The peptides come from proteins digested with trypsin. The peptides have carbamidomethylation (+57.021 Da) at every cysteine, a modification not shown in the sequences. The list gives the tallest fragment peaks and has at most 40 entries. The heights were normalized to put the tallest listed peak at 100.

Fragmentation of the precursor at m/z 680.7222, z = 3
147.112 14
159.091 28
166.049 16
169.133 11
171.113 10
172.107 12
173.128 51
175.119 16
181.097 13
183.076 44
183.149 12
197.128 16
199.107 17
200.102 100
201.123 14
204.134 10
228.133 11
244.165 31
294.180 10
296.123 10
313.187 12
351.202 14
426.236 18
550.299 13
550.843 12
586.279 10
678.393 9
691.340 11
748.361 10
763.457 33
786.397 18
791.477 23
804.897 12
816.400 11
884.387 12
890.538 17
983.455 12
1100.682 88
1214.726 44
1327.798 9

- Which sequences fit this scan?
  AQLSDPTLNPLVLKEFVR, 99%

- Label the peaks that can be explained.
  200.10: b2, 1100.68: y9, 173.13: int LS-CO, 1214.73: y10, 183.08: b2-NH3, 763.46: y13^2, 791.48: y6, 426.24: int PTLN, 890.54: y7, 199.11: int PT, 175.12: y1, 201.12: int LS, 181.10: int PT-H2O, 550.30: y4, 550.84: y9^2, 313.19: b3, 172.11: a2, 228.13: int LN, 171.11: int PT-CO, 678.39: y5, 1327.80: y11

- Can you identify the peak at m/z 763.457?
  m/z: 763.457 | Ion: y13^2 | Description: the last 13 residues (PTLNPLVLKEFVR), charge 2+